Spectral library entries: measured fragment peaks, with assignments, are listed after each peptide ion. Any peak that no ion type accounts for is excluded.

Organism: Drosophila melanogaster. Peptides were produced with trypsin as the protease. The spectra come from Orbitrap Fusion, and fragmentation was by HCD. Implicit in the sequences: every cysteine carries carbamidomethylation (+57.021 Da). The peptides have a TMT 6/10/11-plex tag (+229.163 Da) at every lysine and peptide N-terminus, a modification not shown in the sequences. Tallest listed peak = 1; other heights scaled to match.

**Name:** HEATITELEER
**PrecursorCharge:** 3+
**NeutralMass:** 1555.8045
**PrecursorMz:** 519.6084
mass/charge	rel_int	annotation
112.087	0.12	R-NH3 immonium
158.092	0.27	y1-NH3
175.119	0.86	y1
184.118	0.20	b1++
187.144	0.27	TI-CO internal
197.128	0.15	TI-H2O internal
203.102	0.21	TE-CO internal
215.139	0.21	TI internal
230.170	0.53	cleaved tag
231.097	0.36	TE internal
243.134	0.15	EL internal
248.639	0.66	b2++
284.158	0.56	b3++
287.135	0.16	y2-NH3
304.161	0.56	y2
325.676	0.54	b4-H2O++
334.682	0.16	b4++
339.234	0.20	a1
367.229	1.00	b1
433.204	0.23	y3
496.272	0.88	b2
546.288	0.56	y4
567.309	0.80	b3
640.362	0.20	a4
650.346	0.55	b4-H2O
657.320	0.13	y5-H2O
668.356	0.65	b4
675.330	0.40	y5
776.378	0.98	y6
889.462	0.16	y7
How sure: 99%

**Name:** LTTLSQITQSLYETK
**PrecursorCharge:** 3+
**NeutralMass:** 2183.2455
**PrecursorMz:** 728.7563
mass/charge	rel_int	annotation
136.076	0.61	Y immonium
198.087	0.18	SQ-H2O internal
216.097	0.27	SQ internal
230.114	0.16	TQ internal
230.170	0.99	cleaved tag
343.254	0.15	b1
376.275	1.00	y1
444.301	0.21	b2
477.323	0.91	y2
527.340	0.23	b3-H2O
545.348	0.58	b3
588.356	0.17	y3-H2O
606.366	0.71	y3
658.432	0.80	b4
745.466	0.36	b5
769.429	0.69	y4
845.530	0.17	a6
855.513	0.35	b6-H2O
873.523	0.97	b6
882.516	0.17	y5
969.543	0.21	y6
986.601	0.44	b7
1097.602	0.17	y7
How sure: 99%

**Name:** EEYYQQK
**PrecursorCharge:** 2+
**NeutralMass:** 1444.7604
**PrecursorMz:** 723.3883
mass/charge	rel_int	annotation
136.076	0.12	Y immonium
230.170	1.00	cleaved tag
331.217	0.20	a1
359.212	0.32	b1
376.275	0.35	y1
460.260	0.20	a2
488.255	0.51	b2
504.333	0.24	y2
615.365	0.07	y3-NH3
623.324	0.19	a3
632.392	0.21	y3
651.318	0.42	b3
786.385	0.15	a4
795.454	0.19	y4
814.381	0.29	b4
914.442	0.11	a5
942.439	0.23	b5
958.519	0.14	y5
1070.495	0.11	b6
1087.557	0.14	y6
How sure: 99%

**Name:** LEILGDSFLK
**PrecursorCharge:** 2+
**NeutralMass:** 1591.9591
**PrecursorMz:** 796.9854
mass/charge	rel_int	annotation
120.081	0.29	F immonium
230.169	1.00	cleaved tag
315.259	0.27	a1
343.254	0.19	b1
376.275	0.46	y1
444.301	0.14	a2
472.296	0.84	b2
489.360	0.13	y2
585.379	0.22	b3
698.463	0.20	b4
723.460	0.26	y4
870.516	0.23	b6
895.508	0.19	y6
1008.593	0.11	y7
How sure: 99%

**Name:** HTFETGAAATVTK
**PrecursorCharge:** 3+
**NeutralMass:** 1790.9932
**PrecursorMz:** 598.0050
mass/charge	rel_int	annotation
110.071	0.12	H immonium
120.081	0.17	F immonium
230.170	0.87	cleaved tag
308.177	0.08	b3++
367.229	0.15	b1
372.697	0.27	b4++
376.275	0.42	y1
414.216	0.29	b5-H2O++
423.220	0.14	b5++
442.727	0.58	b6-H2O++
451.732	0.80	b6++
468.277	0.20	b2
477.323	1.00	y2
487.249	0.31	b7++
522.769	0.09	b8++
576.392	0.27	y3
615.345	0.15	b3
677.439	0.35	y4
744.388	0.22	b4
748.477	0.17	y5
801.500	0.07	y6-H2O
902.457	0.15	b6
973.494	0.21	b7
1044.531	0.08	b8
How sure: 99%